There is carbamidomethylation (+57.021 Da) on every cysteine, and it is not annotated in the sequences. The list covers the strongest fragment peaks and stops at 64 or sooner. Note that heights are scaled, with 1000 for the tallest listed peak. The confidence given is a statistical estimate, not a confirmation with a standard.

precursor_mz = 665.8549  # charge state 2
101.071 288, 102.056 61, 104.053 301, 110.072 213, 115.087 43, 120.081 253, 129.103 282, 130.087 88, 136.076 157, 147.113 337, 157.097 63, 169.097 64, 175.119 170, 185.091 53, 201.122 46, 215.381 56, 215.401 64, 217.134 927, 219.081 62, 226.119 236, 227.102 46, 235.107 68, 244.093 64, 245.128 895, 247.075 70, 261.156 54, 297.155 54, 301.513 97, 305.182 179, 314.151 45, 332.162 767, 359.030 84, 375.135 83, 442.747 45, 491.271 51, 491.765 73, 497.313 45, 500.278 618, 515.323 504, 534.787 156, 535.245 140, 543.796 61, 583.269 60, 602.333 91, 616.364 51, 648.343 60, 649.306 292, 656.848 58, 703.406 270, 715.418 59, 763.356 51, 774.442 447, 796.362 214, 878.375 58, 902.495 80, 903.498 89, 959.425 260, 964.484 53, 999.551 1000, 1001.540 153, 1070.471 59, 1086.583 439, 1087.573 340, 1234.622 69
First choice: PFSPQASTPISAK
P(correct): 99%
Close rivals: none
PTMs: none
Formula: C60H95N15O19
Calculated mass: 1329.6929 Da
Error: +1.8 ppm
Intensity explained: 70%
Bond coverage: 9 of 12
Protein match: Zinc finger MYND-type containing 8 (ZMYND8, A0A8V1A2C7)
Location: 518-530
Neutral mass: 1329.695 Da
Order not fixed by the main ion series: P1-F2, P9-I10, S11-A12
Matched peaks: y1 147.113; y3 305.182; y5 515.323; y6 616.364; y7 703.406; y8 774.442; y9 902.495; y10 999.551; y10++ 500.278; y11 1086.583; y11++ 543.796; b2 245.128; b3 332.162; y1-H2O 129.103; y1-NH3 130.087; y2-NH3 201.122; y5-H2O 497.313; y9-H2O++ 442.747; y10-H2O++ 491.271; y10-NH3++ 491.765; y11-H2O++ 534.787; b3-H2O 314.151; a2 217.134; prec-H2O++ 656.848; SP-CO internal 157.097; SP internal 185.091; PQ internal 226.119; FS internal 235.107; PQA internal 297.155; imm Q 101.071; imm F 120.081; y9 13C 903.498

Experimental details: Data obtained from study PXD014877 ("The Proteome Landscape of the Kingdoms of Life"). Recorded for this sample: organism: Gallus gallus; fraction: high-pH fraction 7. For digestion, trypsin was used. Measured on Q Exactive (HCD).